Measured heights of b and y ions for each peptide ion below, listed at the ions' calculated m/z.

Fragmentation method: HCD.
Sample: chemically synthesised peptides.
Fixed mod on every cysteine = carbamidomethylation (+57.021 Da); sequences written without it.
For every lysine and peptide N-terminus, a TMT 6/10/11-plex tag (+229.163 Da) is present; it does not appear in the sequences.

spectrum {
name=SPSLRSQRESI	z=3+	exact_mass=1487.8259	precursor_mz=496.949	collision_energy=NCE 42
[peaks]
132.102 = 21 <y1>
219.134 = 19 <y2>
317.202 = 77 <b1>
385.740 = 26 <b5^2>
414.255 = 2 <b2>
429.256 = 9 <b6^2>
493.285 = 26 <b7^2>
494.780 = 2 <y8^2>
501.287 = 100 <b3>
504.278 = 9 <y4>
538.296 = 2 <y9^2>
586.823 = 16 <y10^2>
614.371 = 19 <b4>
632.336 = 7 <y5>
719.368 = 37 <y6>
}

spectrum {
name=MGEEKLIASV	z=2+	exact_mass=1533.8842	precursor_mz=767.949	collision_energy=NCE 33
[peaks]
205.118 = 3 <y2>
361.211 = 14 <b1>
418.232 = 4 <b2>
517.291 = 15 <b5^2>
547.275 = 9 <b3>
573.833 = 53 <b6^2>
630.375 = 100 <b7^2>
665.894 = 86 <b8^2>
676.317 = 8 <b4>
709.410 = 43 <b9^2>
859.581 = 6 <y6>
988.624 = 5 <y7>
1033.575 = 1 <b5>
1146.659 = 2 <b6>
1174.688 = 11 <y9>
1259.743 = 1 <b7>
}

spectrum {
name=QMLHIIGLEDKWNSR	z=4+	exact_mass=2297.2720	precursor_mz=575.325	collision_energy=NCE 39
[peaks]
175.119 = 8 <y1>
262.151 = 2 <y2>
358.229 = 33 <b1>
370.210 = 41 <b4^2>
376.194 = 2 <y3>
426.752 = 4 <b5^2>
460.269 = 31 <y5^2>
489.269 = 63 <b2>
511.805 = 1 <b7^2>
517.783 = 6 <y6^2>
562.273 = 4 <y4>
582.304 = 5 <y7^2>
602.353 = 100 <b3>
638.846 = 5 <y8^2>
667.357 = 39 <y9^2>
723.899 = 45 <y10^2>
739.412 = 18 <b4>
780.441 = 13 <y11^2>
848.970 = 2 <y12^2>
919.531 = 3 <y5>
1034.558 = 1 <y6>
1163.601 = 2 <y7>
1333.706 = 3 <y9>
1446.790 = 1 <y10>
}

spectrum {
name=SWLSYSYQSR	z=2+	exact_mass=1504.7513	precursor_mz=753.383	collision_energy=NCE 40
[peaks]
175.119 = 73 <y1>
262.151 = 13 <y2>
317.202 = 100 <b1>
503.282 = 61 <b2>
616.366 = 56 <b3>
640.305 = 13 <y5>
703.398 = 62 <b4>
866.461 = 24 <b5>
890.400 = 27 <y7>
953.493 = 28 <b6>
1003.484 = 16 <y8>
1189.564 = 15 <y9>
}

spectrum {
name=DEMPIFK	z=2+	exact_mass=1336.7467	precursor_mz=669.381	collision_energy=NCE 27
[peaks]
345.197 = 54 <b1>
367.244 = 2 <y4^2>
376.276 = 46 <y1>
474.240 = 81 <b2>
523.344 = 34 <y2>
605.280 = 100 <b3>
636.428 = 5 <y3>
702.333 = 5 <b4>
733.481 = 80 <y4>
815.417 = 10 <b5>
864.521 = 18 <y5>
962.485 = 8 <b6>
993.564 = 10 <y6>
}